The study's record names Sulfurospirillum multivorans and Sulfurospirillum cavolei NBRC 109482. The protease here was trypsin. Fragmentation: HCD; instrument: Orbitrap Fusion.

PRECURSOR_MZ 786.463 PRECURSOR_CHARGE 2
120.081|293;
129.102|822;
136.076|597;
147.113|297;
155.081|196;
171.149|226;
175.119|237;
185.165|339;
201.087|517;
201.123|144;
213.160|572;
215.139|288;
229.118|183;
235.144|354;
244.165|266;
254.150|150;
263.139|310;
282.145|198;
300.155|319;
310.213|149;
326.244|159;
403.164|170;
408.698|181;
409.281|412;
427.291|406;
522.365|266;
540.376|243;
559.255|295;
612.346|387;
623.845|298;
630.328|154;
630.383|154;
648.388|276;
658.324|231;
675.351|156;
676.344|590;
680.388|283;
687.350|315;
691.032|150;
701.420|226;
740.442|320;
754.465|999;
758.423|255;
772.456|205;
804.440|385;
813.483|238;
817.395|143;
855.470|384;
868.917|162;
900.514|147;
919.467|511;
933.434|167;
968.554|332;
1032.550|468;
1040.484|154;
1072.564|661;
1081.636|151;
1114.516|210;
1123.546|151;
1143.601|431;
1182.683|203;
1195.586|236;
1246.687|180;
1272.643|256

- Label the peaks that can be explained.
  175.119: y1 | 676.344: y6 | 804.440: y7 | 919.467: y8 | 1032.550: y9 | 1246.687: y11 | 623.845: y11(2+) | 680.388: y12(2+) | 213.160: b2 | 326.244: b3 | 427.291: b4 | 540.376: b5 | 612.346: y6-CH4SO | 740.442: y7-CH4SO | 855.470: y8-CH4SO | 968.554: y9-CH4SO | 1081.636: y10-CH4SO | 1182.683: y11-CH4SO | 648.388: y12-CH4SO(2+) | 409.281: b4-H2O | 522.365: b5-H2O | 185.165: a2 | 754.465: p-CH4SO(2+)

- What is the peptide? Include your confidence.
  * LVITLIDKPGSLM(+15.99)R (0.99)

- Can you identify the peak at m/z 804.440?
  m/z: 804.440 | Ion: y7 | Description: the last 7 residues (KPGSLMR), charge 1+

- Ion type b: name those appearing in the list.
  b2, b3, b4 and b5.